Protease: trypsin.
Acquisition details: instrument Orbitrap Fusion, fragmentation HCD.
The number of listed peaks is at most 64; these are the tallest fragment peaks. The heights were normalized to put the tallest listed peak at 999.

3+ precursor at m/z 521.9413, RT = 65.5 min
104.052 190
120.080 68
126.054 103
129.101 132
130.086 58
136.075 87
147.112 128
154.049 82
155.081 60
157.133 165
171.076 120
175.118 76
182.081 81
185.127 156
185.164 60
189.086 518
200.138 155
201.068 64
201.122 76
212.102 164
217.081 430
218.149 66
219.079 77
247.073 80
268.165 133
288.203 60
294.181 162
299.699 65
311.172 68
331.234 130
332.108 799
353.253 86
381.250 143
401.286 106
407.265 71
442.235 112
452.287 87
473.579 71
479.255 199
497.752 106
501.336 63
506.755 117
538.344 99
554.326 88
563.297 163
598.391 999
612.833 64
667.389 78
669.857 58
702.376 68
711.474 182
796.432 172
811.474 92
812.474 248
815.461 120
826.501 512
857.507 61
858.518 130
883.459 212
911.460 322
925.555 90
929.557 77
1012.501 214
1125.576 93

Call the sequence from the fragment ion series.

Charge 3+ and m/z 521.9413 put the neutral mass of the precursor at 1562.802 Da.

Here is the y series, read from the C-terminus and starting from water plus a proton (19.018):
y1 175.118: +156.100 = R
y2 288.203: +113.085 = L/I
y3 401.286: +113.083 = L/I
y4 538.344: +137.058 = H
y5 667.389: +129.045 = E
y6 796.432: +129.043 = E
y7 883.459: +87.027 = S
y8 1012.501: +129.042 = E
y9 1125.576: +113.075 = L/I
Delta (MH+ - last y): 438.23 = unidentified residues

Together the steps give <gap 438.23>LESEEHLLR, with each open stretch written as its mass. I and L are not distinguished.

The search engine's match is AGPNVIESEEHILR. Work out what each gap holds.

AGPNV weighs 438.223, for the gap of 438.23.
Peptide mass: 1562.805 Da (calculated).

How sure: very high
Marked peaks: [(175.118, "y(1)"), (288.203, "y(2)"), (401.286, "y(3)"), (538.344, "y(4)"), (667.389, "y(5)"), (796.432, "y(6)"), (883.459, "y(7)"), (442.235, "y(7)^2"), (1012.501, "y(8)"), (506.755, "y(8)^2"), (1125.576, "y(9)"), (563.297, "y(9)^2"), (612.833, "y(10)^2"), (669.857, "y(11)^2"), (479.255, "y(12)^3"), (497.752, "y(8)-H2O^2")]